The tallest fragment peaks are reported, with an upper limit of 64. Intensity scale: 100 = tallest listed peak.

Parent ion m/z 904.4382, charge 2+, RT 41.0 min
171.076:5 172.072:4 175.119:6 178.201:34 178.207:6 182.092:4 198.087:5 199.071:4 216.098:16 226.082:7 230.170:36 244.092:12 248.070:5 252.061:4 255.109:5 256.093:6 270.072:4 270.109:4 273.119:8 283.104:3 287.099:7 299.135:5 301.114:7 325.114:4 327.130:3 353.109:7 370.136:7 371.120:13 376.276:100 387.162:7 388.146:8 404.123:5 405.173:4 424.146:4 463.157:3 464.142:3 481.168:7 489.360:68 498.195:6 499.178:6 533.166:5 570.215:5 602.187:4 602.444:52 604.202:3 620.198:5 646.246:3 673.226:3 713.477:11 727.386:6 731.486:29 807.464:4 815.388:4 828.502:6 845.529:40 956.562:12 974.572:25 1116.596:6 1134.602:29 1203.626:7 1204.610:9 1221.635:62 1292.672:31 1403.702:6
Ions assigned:
y1: 376.28
y2: 489.36
y8: 1221.64
y3: 602.44
y5: 845.53
intact tag: 230.17
y9: 1292.67
y7: 1134.60
y4: 731.49
y6: 974.57
b2: 216.10
b4-17: 371.12
y6-18: 956.56
internal-DQ: 244.09
y4-18: 713.48
y8-17: 1204.61
b4: 388.15
b3: 273.12
internal-GDQ: 301.11
b4-18: 370.14
y8-18: 1203.63
internal-NGD: 287.10
b3-17: 256.09
b5-18: 498.20
b5-17: 499.18
y5-17: 828.50
y7-18: 1116.60
y10-17: 1403.70
b6-17: 570.22
b3-18: 255.11
b2-18: 198.09
internal-C[+57.0215]EN: 404.12
internal-C[+57.0215]ENE: 533.17
internal-SC[+57.0215]: 248.07
internal-NG: 172.07
b2-17: 199.07
First choice: TNGDQASC[+57.0215]ENELLK[+229.1629], secure, 99%
Calculated mass: 1806.8621 Da
Precursor mass error: -0.1 ppm
Explained intensity: 81%
Bonds covered: 12 of 13
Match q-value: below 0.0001
Species: Mus musculus
Stretches of unproven order: T1-N2

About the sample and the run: The analysed material came from Mus musculus. Sample details: run type: fraction series; material: liver; genotype: Hlcs floxed; time: 24 h fasted; tmt mix: eGFP-injected control and iCre-injected Hlcs liver knockout; fraction: 13. The enzyme used for digestion was trypsin. Mass spectrometer: Orbitrap Fusion Lumos. Fragmentation method: HCD.